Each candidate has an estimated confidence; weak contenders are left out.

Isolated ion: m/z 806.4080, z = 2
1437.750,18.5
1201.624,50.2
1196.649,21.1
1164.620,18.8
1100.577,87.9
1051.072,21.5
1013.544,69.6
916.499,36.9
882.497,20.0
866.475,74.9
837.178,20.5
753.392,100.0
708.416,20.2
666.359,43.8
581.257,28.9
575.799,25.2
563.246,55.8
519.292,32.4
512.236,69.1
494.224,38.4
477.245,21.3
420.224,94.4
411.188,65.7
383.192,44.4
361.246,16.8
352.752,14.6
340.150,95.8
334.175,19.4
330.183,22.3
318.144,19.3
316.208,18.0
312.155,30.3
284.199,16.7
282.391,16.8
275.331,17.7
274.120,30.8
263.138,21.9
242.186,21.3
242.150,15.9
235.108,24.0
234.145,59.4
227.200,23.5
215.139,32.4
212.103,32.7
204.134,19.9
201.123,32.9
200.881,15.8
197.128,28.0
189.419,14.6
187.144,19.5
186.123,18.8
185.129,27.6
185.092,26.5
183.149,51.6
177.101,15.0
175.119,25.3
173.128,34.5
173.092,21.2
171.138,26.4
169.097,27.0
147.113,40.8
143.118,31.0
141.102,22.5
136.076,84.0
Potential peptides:
1) [Gln->pyro-Glu]-QDLATSFLSFVWSK	0.99
Modified residues: cyclisation to pyroglutamate on the N-terminus
Formula: C77H110N16O22
Calculated mass: 1610.7981 Da
Precursor error: +2.1 ppm
Backbone bonds with an ion: 11 of 13
Neutral mass: 1610.801 Da
Stretches of unproven order: Q1-L3
Peak annotations:
y1 147.11
AT internal 173.09
LS-CO internal 173.13
LA internal 185.13
LS internal 201.12
y2 234.15
SF internal 235.11
WS internal 274.12
a3 312.16
SFV internal 334.18
b3 340.15
a4 383.19
b4 411.19
y3 420.22
b5-H2O 494.22
b5 512.24
y4 519.29
b6-H2O 581.26
y5 666.36
y6 753.39
y7 866.48
y8 1013.54
y9 1100.58
y10 1201.62

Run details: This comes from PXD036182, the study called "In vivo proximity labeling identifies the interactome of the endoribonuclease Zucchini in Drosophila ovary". The biological material was derived from Drosophila melanogaster. Conditions of this sample: material: ovary; genotype: transgenic Zucchini-TurboID; treatment: bait: Zucchini-TurboID; extract: streptavidin-enriched biotinylated peptides. Protein cleavage by trypsin. Note that the data were acquired on Orbitrap Eclipse with HCD fragmentation.